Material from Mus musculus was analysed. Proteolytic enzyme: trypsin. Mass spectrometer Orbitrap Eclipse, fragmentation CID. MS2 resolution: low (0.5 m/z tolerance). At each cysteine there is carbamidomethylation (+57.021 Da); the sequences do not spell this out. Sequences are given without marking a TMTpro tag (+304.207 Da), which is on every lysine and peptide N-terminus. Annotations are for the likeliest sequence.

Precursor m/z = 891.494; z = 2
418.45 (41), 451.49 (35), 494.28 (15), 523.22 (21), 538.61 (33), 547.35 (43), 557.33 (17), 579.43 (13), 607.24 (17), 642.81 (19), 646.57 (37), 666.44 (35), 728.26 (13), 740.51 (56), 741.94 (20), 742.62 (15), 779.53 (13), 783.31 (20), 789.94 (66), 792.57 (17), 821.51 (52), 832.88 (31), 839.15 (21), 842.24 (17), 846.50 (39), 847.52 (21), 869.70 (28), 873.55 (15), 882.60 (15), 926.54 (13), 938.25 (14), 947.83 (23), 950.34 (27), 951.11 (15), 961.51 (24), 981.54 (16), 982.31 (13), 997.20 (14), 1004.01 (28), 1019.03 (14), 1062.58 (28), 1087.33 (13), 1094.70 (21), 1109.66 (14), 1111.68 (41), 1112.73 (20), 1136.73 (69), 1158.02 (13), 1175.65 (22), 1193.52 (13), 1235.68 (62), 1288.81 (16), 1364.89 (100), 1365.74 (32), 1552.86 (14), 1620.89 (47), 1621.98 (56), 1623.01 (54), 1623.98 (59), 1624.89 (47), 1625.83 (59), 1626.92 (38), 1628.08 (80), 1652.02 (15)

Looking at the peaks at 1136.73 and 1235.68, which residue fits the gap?
The spacing of 98.95 matches valine (V), whose residue mass is 99.07.

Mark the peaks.
b1 418.45; y4 494.28; b2 547.35; y5 607.24; b3 646.57; y7 821.51; precursor-18^2+ 882.60; b5 961.51; b6 1062.58; y9 1136.73; b7 1175.65; y10 1235.68; b8 1288.81; y11 1364.89; y11 iso1 1365.74

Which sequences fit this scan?
  LEVWETLLTSMR, probability 99%

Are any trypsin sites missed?
The peptide contains none.